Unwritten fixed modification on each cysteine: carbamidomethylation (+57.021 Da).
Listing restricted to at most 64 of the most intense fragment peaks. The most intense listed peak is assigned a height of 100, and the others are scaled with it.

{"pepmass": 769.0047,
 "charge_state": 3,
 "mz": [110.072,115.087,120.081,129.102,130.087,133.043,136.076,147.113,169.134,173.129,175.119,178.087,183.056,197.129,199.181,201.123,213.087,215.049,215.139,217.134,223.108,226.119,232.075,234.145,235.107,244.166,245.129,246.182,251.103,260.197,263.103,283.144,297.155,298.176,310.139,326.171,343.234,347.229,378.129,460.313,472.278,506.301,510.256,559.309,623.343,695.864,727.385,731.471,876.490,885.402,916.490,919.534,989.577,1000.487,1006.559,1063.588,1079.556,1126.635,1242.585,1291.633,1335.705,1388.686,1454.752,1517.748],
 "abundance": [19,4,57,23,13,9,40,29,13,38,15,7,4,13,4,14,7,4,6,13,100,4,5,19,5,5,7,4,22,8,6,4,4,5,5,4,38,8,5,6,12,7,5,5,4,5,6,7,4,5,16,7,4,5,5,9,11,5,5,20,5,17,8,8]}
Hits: {"SYFDDCPM[Oxidation]M[Oxidation]HIEGLAYPVK": "99%"}
Elemental formula: C102H149N23O32S3
Theoretical neutral mass: 2303.9901 Da
Error: +0.9 ppm
Share of listed intensity explained: 54%
Backbone bonds with an ion: 9 of 18
Labelled peaks:
147.113: y1
246.182: y2
343.234: y3
506.301: y4
876.490: y8
989.577: y9
1126.635: y10
1517.748: y13
251.103: b2
129.102: y1-H2O
130.087: y1-NH3
223.108: a2
169.134: internal-PV-CO
197.129: internal-PV
235.107: internal-AY
263.103: internal-FD
378.129: internal-FDD
110.072: Imm-H
120.081: Imm-F
133.043: Imm-C(cam)
136.076: Imm-Y

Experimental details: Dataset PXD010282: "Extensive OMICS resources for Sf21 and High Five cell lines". Organisms in this study: Spodoptera frugiperda and Trichoplusia ni. Sample details: strain: Sf21; material: cells; extract: tryptic peptides, high pH reversed-phase prefractionated; method: MaxQuant Andromeda peak list, HCD FTMS. Cleaved with trypsin. Note that fragments of known charge are reported as if singly charged.